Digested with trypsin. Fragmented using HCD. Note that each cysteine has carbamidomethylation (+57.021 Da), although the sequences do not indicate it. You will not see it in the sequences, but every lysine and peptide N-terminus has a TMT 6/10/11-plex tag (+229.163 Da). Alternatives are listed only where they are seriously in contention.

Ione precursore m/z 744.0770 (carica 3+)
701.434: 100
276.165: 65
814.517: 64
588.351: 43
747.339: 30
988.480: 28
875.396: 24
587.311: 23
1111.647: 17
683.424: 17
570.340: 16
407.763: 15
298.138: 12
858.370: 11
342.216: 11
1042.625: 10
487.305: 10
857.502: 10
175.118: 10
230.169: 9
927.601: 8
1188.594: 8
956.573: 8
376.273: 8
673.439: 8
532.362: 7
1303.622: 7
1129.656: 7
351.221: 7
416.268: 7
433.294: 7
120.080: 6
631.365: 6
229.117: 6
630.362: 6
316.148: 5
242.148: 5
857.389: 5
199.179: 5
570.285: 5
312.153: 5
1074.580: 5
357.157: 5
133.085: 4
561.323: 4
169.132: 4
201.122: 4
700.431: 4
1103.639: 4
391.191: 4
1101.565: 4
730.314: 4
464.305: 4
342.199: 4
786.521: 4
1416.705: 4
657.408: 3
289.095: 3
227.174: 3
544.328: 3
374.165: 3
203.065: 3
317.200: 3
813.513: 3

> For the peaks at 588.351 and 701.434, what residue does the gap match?
The gap is 113.083, which matches leucine or isoleucine (L/I), residue mass 113.084.

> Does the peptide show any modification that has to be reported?
No.

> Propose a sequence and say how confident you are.
SVATLILDSLLQCPVDTR
Estimated probability: 99%

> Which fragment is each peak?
[(701.43, "b5"), (276.17, "y2"), (814.52, "b6"), (588.35, "b4"), (747.34, "y6"), (988.48, "y8"), (875.40, "y7"), (587.31, "y5"), (1111.65, "b9-18"), (683.42, "b5-18"), (570.34, "b4-18"), (298.14, "int. LDS-18"), (858.37, "y7-17"), (1042.63, "b8"), (487.31, "b3"), (175.12, "y1"), (230.17, "tag ion"), (927.60, "b7"), (1188.59, "y10"), (673.44, "a5"), (1303.62, "y11"), (1129.66, "b9"), (416.27, "b2"), (229.12, "int. LD"), (316.15, "int. LDS"), (242.15, "int. LQ"), (857.39, "y7-18"), (199.18, "int. LI-28"), (570.29, "y5-17"), (312.15, "int. PVD"), (357.16, "int. CPV"), (201.12, "int. SL"), (391.19, "y3"), (1101.57, "y9"), (730.31, "y6-17"), (342.20, "int. ILD"), (786.52, "a6"), (1416.71, "y12"), (289.10, "int. QC"), (227.17, "int. LI"), (374.17, "y3-17"), (203.07, "int. DS"), (317.20, "b1")]

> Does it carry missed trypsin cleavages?
Zero.

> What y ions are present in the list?
y1, y2, y3, y5, y6, y7, y8, y9, y10, y11 and y12.

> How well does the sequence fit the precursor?
The calculated m/z equals 744.0820; accordingly, the error equals -6.7 ppm.